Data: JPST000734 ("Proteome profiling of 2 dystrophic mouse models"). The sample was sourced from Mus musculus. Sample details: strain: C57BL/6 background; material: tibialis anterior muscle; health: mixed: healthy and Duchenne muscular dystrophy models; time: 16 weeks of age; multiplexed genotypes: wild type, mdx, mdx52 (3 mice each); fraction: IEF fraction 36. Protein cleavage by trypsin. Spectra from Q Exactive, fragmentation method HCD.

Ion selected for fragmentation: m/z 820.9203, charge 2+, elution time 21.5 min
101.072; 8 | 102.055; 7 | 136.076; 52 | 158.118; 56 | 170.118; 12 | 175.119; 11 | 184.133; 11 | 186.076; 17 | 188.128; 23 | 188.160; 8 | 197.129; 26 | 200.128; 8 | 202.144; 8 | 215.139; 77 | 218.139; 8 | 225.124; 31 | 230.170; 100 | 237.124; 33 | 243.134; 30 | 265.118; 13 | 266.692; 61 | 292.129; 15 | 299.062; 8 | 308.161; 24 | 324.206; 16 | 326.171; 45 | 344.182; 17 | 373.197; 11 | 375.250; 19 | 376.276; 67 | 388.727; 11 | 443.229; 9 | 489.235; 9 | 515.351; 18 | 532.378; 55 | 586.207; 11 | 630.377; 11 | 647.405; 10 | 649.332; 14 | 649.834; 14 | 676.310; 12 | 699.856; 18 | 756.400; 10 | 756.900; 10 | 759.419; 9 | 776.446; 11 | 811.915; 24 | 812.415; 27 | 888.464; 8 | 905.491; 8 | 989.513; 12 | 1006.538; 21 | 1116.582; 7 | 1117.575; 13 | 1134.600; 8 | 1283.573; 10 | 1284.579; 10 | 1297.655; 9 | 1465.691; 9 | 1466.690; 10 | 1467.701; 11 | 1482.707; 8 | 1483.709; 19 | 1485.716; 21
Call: ELTYQTEEDRK[+229.1629]
Match probability: 0.99
Not ruled out: none
Error: +0.3 ppm
Bonds covered: 10 of 10
Stretches of unproven order: none
Fragment ions:
376.28	y(1)+
532.38	y(2)+
647.41	y(3)+
776.45	y(4)+
905.49	y(5)+
1006.54	y(6)+
1134.60	y(7)+
1297.66	y(8)+
649.33	y(8)++
699.86	y(9)++
756.40	y(10)++
243.13	b(2)+
344.18	b(3)+
515.35	y(2)-NH3+
630.38	y(3)-NH3+
759.42	y(4)-NH3+
888.46	y(5)-NH3+
989.51	y(6)-NH3+
1116.58	y(7)-H2O+
1117.58	y(7)-NH3+
225.12	b(2)-H2O+
326.17	b(3)-H2O+
489.24	b(4)-H2O+
102.06	a(1)+
215.14	a(2)+
811.92	parent-H2O++
812.42	parent-NH3++
237.12	int(TY-CO)
265.12	int(TY)
292.13	int(YQ)
101.07	imm Q
136.08	imm Y
230.17	cleaved tag
649.83	y(8)++ iso1
756.90	y(10)++ iso1